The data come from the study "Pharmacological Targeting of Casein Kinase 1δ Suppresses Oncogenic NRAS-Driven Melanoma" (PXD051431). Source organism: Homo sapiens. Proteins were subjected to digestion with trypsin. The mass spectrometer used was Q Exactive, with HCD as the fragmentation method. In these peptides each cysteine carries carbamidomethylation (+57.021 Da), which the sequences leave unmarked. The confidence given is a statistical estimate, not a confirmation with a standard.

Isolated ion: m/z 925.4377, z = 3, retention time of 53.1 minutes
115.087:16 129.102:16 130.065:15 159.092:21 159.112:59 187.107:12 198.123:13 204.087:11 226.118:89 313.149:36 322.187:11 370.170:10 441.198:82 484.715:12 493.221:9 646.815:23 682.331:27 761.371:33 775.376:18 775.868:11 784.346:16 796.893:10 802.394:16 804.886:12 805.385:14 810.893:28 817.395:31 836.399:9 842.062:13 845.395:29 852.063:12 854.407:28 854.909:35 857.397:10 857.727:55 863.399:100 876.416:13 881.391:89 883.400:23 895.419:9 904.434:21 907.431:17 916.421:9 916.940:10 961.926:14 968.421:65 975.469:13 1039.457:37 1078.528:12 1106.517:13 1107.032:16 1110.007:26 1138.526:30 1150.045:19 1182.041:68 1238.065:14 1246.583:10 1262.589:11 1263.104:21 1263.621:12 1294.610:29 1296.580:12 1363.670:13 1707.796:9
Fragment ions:
- 159.092: immonium W
- 159.112: a2
- 187.107: b2
- 198.123: PQ-CO internal
- 226.118: PQ internal
- 313.149: PQS internal
- 370.170: PQSG internal
- 441.198: y9^2
- 484.715: y10^2
- 493.221: y5
- 775.376: b15^2
- 784.346: y8
- 817.395: y9-CH4SO
- 836.399: b9-NH3
- 863.399: y25^3
- 881.391: y9
- 895.419: b17-NH3^2
- 968.421: y10
- 1039.457: y11
- 1110.007: y21^2
- 1138.526: y22^2
- 1150.045: y23-CH4SO^2
- 1182.041: y23^2
- 1294.610: y25^2
- 1296.580: y13
- 1363.670: b13
Suggested sequence: SVPQSGPTVRPQEDAWASPGAYGM[Oxidation]GGR
Estimated probability: 99%
Modified residues: oxidation on M24
Molecular formula: C118H180N36O40S
Precursor error: +1.2 ppm
Explained intensity: 58%
Bonds covered: 12 of 26
From protein: BAG family molecular chaperone regulator 4 (BAG4, O95429)
Position in protein: 228-254
Protein's organism: Homo sapiens
Measured neutral mass: 2773.291 Da